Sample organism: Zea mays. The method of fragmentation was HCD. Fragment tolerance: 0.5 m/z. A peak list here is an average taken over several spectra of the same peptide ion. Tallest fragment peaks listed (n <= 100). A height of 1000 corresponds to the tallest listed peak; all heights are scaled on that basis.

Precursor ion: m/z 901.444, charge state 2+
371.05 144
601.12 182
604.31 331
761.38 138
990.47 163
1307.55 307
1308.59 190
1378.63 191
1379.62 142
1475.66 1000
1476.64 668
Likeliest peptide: GGIVPASDDDDGVSLGTVK
Assignment confidence: 90%
Other possibilities: n/a
Mods: none | Calculated monoisotopic mass: 1800.8741 Da | Explained intensity: 87% | Backbone bonds with an ion: 5 of 18
Ions assigned: {"604.31": "y6", "990.47": "y10", "1307.55": "y13", "1378.63": "y14", "1475.66": "y15", "1308.59": "y13 iso1", "1379.62": "y14 iso1", "1476.64": "y15 iso1"}